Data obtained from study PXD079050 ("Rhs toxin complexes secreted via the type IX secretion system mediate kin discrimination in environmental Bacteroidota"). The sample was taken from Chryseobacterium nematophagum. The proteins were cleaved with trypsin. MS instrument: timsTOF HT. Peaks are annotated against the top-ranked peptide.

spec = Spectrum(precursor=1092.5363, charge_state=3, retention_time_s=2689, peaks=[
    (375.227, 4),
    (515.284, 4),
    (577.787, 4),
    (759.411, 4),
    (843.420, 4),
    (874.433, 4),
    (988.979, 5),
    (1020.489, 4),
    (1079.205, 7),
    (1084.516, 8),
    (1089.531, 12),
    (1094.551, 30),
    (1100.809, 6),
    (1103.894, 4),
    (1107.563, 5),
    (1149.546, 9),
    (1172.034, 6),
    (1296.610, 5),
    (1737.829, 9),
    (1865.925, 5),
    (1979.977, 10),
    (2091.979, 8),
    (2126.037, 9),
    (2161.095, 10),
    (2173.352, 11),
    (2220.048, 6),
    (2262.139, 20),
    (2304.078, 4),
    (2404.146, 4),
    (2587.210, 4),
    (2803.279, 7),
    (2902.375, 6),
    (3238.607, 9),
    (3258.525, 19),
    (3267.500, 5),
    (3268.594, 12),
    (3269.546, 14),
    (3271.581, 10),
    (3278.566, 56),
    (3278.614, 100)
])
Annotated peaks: 375.227 = y3+ +EVK, 759.411 = y7+, 874.433 = y8+ +D, 1149.546 = y11+ +STS, 1296.610 = y12+ +F, 988.979 = y19++, 2091.979 = y20+ +D, 2220.048 = y22+ +GA, 843.420 = b7+, 1737.829 = b17+, 1979.977 = b19+ +Q(+0.98)I
Candidate: KYTISSYNVGADPANGVQ(+0.98)IFSTSDGNNVEVK - low; or KYTISSYNVGADPAN(+0.98)GVQIFSTSDGNNVEVK - very low; or KYTISSYNVGADPANGVQIFSTSDGNNVEVK isolated at M+1 - very low
Protein match: GEVED domain-containing protein (D1632_15945, A0A3M7LAN5)
Position in protein: 1788-1818
Observed mass: 3274.587 Da